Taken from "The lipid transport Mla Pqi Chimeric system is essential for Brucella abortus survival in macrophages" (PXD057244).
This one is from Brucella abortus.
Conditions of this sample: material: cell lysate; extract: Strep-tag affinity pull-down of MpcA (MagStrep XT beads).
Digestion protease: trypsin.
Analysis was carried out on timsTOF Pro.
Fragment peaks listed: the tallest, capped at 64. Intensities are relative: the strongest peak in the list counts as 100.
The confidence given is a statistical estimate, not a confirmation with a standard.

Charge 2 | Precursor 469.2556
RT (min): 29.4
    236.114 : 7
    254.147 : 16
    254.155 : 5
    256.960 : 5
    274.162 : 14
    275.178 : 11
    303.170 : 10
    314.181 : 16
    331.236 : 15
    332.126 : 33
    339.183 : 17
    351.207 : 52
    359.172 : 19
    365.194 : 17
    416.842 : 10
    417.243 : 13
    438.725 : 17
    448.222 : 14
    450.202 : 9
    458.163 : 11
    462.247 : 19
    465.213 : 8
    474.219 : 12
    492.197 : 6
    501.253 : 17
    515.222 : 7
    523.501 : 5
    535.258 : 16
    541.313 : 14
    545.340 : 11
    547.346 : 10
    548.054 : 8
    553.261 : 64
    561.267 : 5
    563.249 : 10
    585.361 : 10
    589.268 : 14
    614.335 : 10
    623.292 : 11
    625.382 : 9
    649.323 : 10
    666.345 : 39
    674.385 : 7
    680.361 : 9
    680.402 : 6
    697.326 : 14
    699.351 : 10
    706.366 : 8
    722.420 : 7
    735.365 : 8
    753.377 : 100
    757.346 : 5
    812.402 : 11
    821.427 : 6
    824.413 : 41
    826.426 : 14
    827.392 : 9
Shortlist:
* LASLSDFGK 99%
Mods: none
Molecular formula: C42H68N10O14
Theoretical neutral mass: 936.4916 Da
Intensity explained: 33%
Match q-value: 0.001
Source protein: ABC transporter, periplasmic substrate-binding protein, hypothetical (BruAb1_0220, Q57FF5)
Residues: 143-151
Neutral mass: 936.497 Da
Residues the ladder does not order: S5-K9
Interpreted peaks:
  254.147 b3-H2O
  448.222 y4-H2O
  553.261 y5
  649.323 y6-NH3
  666.345 y6
  735.365 y7-H2O
  753.377 y7
  824.413 y8